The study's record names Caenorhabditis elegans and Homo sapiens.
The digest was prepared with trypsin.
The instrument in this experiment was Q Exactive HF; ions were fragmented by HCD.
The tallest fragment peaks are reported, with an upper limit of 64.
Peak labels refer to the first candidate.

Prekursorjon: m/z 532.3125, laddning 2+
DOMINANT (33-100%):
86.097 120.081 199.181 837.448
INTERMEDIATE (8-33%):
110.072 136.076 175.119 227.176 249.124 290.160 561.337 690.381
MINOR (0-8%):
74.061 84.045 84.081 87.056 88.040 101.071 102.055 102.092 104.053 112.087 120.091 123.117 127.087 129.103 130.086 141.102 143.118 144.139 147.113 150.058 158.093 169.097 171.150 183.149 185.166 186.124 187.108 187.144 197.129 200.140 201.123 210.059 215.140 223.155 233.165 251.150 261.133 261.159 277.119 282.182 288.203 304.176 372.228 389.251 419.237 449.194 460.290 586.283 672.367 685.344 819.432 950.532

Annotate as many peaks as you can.
Imm-L/I 86.10, a2 199.18, y7 837.45, Imm-F 120.08, y5 561.34, b2 227.18, y6 690.38, y1 175.12, internal FE-CO 249.12, internal FE 277.12, y4 460.29, y8 950.53, internal LF-CO 233.17, y3 389.25, y2 288.20, Imm-E 102.06, y6-H2O 672.37, Imm-E-H2O 84.05, internal TL 215.14, y7-H2O 819.43, internal TL-CO 187.14, Imm-R-NH3 112.09, y1-NH3 158.09, internal LF 261.16, Imm-T 74.06, y3-NH3 372.23, internal TL-H2O 197.13

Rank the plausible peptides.
1. LLFETATLR, 0.99

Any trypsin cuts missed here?
No missed sites.

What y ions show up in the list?
y1, y2, y3, y4, y5, y6, y7 and y8.

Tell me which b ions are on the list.
b2.